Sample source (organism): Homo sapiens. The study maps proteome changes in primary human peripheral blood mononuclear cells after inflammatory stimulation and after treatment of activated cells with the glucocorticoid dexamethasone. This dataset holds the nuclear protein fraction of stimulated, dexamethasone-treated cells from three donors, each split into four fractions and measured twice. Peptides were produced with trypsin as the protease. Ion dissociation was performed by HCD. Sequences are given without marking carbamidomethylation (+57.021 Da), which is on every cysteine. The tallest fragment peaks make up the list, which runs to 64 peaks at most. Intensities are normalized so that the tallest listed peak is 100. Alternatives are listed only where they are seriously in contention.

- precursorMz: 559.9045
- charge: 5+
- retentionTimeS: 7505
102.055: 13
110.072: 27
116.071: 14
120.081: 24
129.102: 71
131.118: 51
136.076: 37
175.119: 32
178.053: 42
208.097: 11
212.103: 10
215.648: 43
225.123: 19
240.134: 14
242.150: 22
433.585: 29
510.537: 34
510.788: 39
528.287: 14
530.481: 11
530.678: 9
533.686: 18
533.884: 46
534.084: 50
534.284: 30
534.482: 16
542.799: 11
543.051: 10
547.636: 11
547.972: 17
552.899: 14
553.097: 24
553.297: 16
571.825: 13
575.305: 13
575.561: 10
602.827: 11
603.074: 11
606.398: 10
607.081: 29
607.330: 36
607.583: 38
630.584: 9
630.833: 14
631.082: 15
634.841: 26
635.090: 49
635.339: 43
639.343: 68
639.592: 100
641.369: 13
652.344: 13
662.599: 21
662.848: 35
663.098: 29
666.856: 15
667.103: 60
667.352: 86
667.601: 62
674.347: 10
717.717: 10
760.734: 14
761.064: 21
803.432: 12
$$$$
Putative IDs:
1. LQEKEELRELNDRLAHYIDRVR, 0.90
Mods: none; Molecular formula: C120H199N39O38; Theoretical neutral mass: 2794.4838 Da; Precursor mass error: +0.8 ppm; Share of listed intensity explained: 18%; Backbone bonds with an ion: 7 of 21; Observed mass: 2794.486 Da; Stretches of unproven order: L1-Q2, E3-E9, N11-D12, L14-D19, R20-V21
Fragment assignments: {"175.119": "y1", "215.648": "y3^2", "571.825": "y9^2", "433.585": "y10^3", "547.636": "y13^3", "242.150": "b2", "634.841": "b10^2", "528.287": "y4-NH3", "641.369": "y5-NH3", "225.123": "b2-NH3", "102.055": "imm(E)", "110.072": "imm(H)", "136.076": "imm(Y)", "547.972": "y13^3+i"}